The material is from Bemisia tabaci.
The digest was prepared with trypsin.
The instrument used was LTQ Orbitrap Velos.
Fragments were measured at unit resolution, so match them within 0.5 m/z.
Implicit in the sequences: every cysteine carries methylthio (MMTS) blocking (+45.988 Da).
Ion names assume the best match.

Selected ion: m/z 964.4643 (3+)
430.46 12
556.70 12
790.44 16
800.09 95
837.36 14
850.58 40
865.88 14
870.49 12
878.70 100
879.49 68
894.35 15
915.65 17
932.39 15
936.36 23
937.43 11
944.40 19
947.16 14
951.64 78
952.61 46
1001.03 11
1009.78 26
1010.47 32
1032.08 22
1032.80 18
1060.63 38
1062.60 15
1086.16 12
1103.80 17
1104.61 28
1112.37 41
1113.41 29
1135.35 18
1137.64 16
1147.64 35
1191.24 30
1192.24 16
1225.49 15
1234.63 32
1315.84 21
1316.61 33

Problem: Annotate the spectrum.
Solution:
430.46 y4
1112.37 y10
556.70 y10^2
1225.49 y11 +L
800.09 y14^2 +PEF
850.58 y15^2 +T
878.70 y16^2 +G
1010.47 y18^2 +VY
1060.63 y19^2 +T
1147.64 y21^2 +SS
1191.24 y22^2 +S
1234.63 y23^2 +S
1316.61 y24^2 +Y
915.65 y25^3 +I
1135.35 b10
951.64 y17-H2O^2
1001.03 y18-H2O^2
944.40 a9
1113.41 y10 isotope

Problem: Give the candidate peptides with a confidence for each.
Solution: FIYSSSSTVYGTPEFLPFTEAHPTGR 99%

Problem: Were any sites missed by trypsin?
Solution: No missed cleavages.

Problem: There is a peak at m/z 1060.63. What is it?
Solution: At m/z 1060.63: y19^2, corresponding to the last 19 residues (TVYGTPEFLPFTEAHPTGR), charge 2+.